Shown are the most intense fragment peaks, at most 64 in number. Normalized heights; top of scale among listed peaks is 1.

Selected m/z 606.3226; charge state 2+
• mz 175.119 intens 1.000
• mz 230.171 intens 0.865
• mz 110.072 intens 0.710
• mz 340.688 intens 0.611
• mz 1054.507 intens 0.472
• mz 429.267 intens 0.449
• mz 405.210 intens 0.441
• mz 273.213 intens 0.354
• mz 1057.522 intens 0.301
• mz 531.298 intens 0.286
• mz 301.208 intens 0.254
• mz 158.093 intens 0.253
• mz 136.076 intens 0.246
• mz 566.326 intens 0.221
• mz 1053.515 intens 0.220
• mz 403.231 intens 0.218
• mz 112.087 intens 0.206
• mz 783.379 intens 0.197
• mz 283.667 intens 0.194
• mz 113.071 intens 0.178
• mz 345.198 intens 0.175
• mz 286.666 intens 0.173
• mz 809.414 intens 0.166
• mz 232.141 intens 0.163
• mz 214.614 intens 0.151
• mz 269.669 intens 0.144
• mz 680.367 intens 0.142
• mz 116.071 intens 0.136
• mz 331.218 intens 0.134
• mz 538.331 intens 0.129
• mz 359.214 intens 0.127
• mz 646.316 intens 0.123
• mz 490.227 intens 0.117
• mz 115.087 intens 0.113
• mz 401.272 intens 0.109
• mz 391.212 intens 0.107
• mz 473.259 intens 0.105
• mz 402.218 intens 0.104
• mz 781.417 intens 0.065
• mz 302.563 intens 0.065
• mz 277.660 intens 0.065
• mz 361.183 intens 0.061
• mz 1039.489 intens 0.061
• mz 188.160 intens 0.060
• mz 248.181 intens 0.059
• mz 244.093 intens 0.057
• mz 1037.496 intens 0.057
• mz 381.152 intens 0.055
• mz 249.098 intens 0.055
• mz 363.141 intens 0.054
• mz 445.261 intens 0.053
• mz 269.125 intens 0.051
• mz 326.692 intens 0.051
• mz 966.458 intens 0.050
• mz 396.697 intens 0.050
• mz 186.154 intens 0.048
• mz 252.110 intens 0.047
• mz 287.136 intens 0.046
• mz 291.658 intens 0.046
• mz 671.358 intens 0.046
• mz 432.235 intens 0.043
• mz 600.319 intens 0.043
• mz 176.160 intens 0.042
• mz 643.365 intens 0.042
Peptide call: [TMT6plex]-AQHNEVER
Certainty: 98%
PTMs: a TMT 6/10/11-plex tag on the N-terminus
Precursor mass error: +4.0 ppm
Intensity explained: 59%
Backbone bonds with an ion: 6 of 7
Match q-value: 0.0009
Observed mass: 1210.631 Da
Interpreted peaks:
110.072 → H immonium
112.087 → R-NH3 immonium
158.093 → y(1)-NH3
175.119 → y(1)
230.171 → cleaved tag
244.093 → NE internal
252.110 → HN internal
273.213 → a(1)
287.136 → y(2)-NH3
301.208 → b(1)
340.688 → b(4)(2+)
363.141 → HNE-H2O internal
381.152 → HNE internal
396.697 → b(5)-NH3(2+)
401.272 → a(2)
403.231 → y(3)
405.210 → b(5)(2+)
429.267 → b(2)
538.331 → a(3)
566.326 → b(3)
646.316 → y(5)
680.367 → b(4)
781.417 → a(5)
783.379 → y(6)
809.414 → b(5)

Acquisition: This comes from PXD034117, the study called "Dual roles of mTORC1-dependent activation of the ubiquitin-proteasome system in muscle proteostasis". Taxonomy: Mus musculus. Sample conditions: material: skeletal muscle. Protein digestion was performed with trypsin. Recorded on Q Exactive HF.